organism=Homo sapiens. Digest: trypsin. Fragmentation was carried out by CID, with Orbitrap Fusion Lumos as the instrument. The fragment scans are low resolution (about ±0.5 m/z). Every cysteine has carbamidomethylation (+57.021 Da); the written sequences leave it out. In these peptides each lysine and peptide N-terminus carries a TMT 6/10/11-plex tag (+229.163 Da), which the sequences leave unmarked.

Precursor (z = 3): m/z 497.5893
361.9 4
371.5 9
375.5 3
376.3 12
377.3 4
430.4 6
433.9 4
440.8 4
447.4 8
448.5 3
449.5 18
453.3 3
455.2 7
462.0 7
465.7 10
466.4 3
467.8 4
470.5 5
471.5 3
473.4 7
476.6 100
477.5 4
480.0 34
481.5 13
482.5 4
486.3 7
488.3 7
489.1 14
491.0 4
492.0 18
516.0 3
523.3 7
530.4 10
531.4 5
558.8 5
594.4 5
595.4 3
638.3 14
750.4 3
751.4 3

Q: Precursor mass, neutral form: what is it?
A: Evaluating 3 × (m/z − 1.00728) gives 1489.746 Da.

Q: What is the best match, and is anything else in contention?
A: YHGYM[Oxidation]M[Oxidation]AK
Estimated probability: 0.99

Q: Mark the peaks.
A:
y1: 376.3
y2: 447.4
y3: 594.4
y4(2+): 371.5
y6(2+): 481.5
b2: 530.4
b4: 750.4
b5(2+): 449.5
parent-H2O(3+): 492.0
y1 iso1: 377.3
y2 iso1: 448.5

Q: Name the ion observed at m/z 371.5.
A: The signal at m/z 371.5 corresponds to y4(2+), namely the last 4 residues (MMAK), charge 2+.

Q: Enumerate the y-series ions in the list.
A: y1, y2, y3, y4 and y6.